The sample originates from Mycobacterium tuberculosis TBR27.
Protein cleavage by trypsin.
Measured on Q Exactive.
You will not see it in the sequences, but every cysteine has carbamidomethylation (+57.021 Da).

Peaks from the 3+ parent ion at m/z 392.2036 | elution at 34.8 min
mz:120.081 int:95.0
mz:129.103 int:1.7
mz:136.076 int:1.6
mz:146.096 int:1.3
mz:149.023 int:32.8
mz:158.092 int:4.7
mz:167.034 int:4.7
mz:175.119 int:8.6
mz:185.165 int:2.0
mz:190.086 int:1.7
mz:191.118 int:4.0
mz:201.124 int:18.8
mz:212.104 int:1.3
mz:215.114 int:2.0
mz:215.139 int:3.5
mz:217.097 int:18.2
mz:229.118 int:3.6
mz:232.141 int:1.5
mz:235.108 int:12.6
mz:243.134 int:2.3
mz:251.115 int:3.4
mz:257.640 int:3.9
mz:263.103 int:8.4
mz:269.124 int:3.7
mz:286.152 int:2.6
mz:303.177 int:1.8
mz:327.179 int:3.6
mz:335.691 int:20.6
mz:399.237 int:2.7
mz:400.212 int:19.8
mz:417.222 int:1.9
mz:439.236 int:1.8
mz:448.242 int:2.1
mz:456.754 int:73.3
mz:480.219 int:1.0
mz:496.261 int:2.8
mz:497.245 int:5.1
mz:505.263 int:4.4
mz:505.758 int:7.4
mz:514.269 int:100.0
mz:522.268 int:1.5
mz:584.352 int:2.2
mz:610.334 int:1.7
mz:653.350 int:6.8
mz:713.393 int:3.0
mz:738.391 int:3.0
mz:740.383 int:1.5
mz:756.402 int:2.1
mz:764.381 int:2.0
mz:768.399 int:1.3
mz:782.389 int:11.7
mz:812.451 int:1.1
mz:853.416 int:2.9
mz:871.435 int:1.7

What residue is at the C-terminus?
Arginine (R).

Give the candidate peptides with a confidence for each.
FDIERPNAGR
Match probability: 99%
Runners-up: none in contention

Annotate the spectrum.
175.119 is y1 | 232.141 is y2 | 303.177 is y3 | 417.222 is y4 | 514.269 is y5 | 257.640 is y5++ | 335.691 is y6++ | 400.212 is y7++ | 456.754 is y8++ | 263.103 is b2 | 158.092 is y1-NH3 | 215.114 is y2-NH3 | 286.152 is y3-NH3 | 497.245 is y5-NH3 | 653.350 is y6-NH3 | 327.179 is y6-NH3++ | 782.389 is y7-NH3 | 448.242 is y8-NH3++ | 505.263 is y9-H2O++ | 505.758 is y9-NH3++ | 235.108 is a2 | 201.124 is internal-DI-CO | 212.104 is internal-PN | 215.139 is internal-IE-CO | 229.118 is internal-DI | 243.134 is internal-IE | 399.237 is internal-IER | 439.236 is internal-RPNA | 120.081 is imm. F